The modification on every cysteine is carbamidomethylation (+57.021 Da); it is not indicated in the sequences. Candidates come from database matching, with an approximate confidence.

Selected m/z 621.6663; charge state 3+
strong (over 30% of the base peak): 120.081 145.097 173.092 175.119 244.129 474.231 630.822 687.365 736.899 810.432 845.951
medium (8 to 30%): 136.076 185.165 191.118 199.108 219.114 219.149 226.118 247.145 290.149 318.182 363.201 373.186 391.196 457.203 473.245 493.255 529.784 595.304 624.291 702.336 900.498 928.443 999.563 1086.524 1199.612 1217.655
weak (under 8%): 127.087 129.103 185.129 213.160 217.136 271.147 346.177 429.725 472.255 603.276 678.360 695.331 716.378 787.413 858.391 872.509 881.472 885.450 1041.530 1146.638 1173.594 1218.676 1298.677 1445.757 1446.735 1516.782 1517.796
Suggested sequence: TAAFVLAMLSRVEPSDR (99%)
PTMs: none
Calculated mass: 1861.9720 Da
Matched intensity: 84%
Backbone bonds with an ion: 15 of 16
From protein: ATP-dependent RNA helicase DDX19A (DDX19A, Q9NUU7)
Protein positions: 144-160
Organism: Homo sapiens
Labelled peaks:
175.12  y1
290.15  y2
474.23  y4
603.28  y5
702.34  y6
429.73  y7++
473.25  y8++
529.78  y9++
595.30  y10++
630.82  y11++
687.37  y12++
736.90  y13++
810.43  y14++
845.95  y15++
881.47  y16++
173.09  b2
244.13  b3
391.20  b4
457.20  y4-NH3
928.44  y8-NH3
1041.53  y9-NH3
678.36  y12-H2O++
226.12  b3-H2O
373.19  b4-H2O
472.26  b5-H2O
900.50  b9-H2O
145.10  a2
363.20  a4
185.13  int. LA
185.17  int. VL-CO
191.12  int. AF-CO
213.16  int. VL
219.11  int. AF
219.15  int. FV-CO
247.15  int. FV
318.18  int. AFV
120.08  immonium F

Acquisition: The analysed material came from Homo sapiens. The sample was digested using trypsin. Fragment ions were generated by HCD.